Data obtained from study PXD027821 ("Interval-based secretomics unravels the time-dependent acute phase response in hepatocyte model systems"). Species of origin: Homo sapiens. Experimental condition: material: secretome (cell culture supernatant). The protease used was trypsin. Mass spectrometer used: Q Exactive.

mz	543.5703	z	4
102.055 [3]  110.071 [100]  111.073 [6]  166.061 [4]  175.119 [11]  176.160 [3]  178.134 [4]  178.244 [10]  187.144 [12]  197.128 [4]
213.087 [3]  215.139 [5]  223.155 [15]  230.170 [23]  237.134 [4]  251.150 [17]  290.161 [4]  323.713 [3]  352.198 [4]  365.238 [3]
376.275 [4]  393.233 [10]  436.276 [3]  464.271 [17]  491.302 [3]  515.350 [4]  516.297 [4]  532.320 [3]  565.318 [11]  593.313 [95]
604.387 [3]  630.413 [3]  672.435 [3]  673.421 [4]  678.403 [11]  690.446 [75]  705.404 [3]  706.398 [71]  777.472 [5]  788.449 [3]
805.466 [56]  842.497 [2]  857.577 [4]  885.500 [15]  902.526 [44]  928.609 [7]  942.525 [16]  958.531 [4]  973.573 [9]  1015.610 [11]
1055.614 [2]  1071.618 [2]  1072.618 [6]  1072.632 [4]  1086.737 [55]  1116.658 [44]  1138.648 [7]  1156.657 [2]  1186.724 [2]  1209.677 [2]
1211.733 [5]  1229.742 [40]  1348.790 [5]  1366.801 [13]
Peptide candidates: {"(tmt)-YAEIVHLTLPDGTK(tmt)R": "high"}
Elemental formula: C93[13C]8H165N23[15N]2O27; Calculated monoisotopic mass: 2170.2516 Da; Precursor mass error: +0.2 ppm; Bonds covered: 12 of 14; Source protein: V-type proton ATPase subunit B, brain isoform (ATP6V1B2, P21281); Protein's organism: Homo sapiens; Measured neutral mass: 2170.252 Da; Order not shown by the fragments: G12-K14
Ions assigned:
110.07,imm. H
593.31,b3
690.45,y4
706.40,b4
805.47,b5
1116.66,y8
902.53,y6
1229.74,y9
230.17,intact tag
464.27,b2
251.15,internal HL
942.53,b6
223.16,internal HL-CO
885.50,y6-NH3
1366.80,b10
187.14,internal LT-CO
175.12,y1
678.40,a4
565.32,a3
1015.61,y7
393.23,b1
1138.65,b8-H2O
111.07,imm. H iso1
777.47,a5
215.14,internal LT
1211.73,y9-H2O
1348.79,b10-H2O
237.13,internal VH
673.42,y4-NH3
197.13,internal LT-H2O
515.35,y2-NH3
352.20,internal HLT
436.28,a2
788.45,y5-NH3
365.24,a1
102.06,imm. E
672.44,y4-H2O
213.09,internal PD
1055.61,b7
1156.66,b8